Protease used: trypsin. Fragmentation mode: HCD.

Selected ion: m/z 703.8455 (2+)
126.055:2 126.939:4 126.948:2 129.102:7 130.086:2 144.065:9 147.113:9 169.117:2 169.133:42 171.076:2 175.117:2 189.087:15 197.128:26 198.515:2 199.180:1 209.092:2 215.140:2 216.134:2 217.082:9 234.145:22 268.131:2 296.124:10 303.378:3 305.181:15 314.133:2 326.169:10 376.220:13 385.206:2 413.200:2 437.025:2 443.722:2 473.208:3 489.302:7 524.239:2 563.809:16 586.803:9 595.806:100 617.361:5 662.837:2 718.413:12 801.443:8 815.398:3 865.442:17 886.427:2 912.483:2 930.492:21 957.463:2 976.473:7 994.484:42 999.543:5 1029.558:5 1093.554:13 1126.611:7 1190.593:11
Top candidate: DTPVEM[+15.9949]TQLAASK (very strong)
Modified residues: oxidation on M6
Calculated monoisotopic mass: 1405.6759 Da
Matched intensity: 87%
Order taken from the database: D1-T2
Annotation: 147.113: y1+ | 234.145: y2+ | 305.181: y3+ | 376.220: y4+ | 489.302: y5+ | 617.361: y6+ | 718.413: y7+ | 865.442: y8+ | 994.484: y9+ | 1093.554: y10+ | 595.806: y11++ | 217.082: b2+ | 314.133: b3+ | 413.200: b4+ | 129.102: y1-H2O+ | 130.086: y1-NH3+ | 216.134: y2-H2O+ | 801.443: y8-CH4SO+ | 930.492: y9-CH4SO+ | 976.473: y9-H2O+ | 1029.558: y10-CH4SO+ | 1126.611: y11-CH4SO+ | 563.809: y11-CH4SO++ | 586.803: y11-H2O++ | 296.124: b3-H2O+ | 524.239: b5-H2O+ | 189.087: a2+ | 385.206: a4+ | 169.133: internal PV-CO | 197.128: internal PV | 326.169: internal PVE | 473.208: internal PVEM[+15.9949]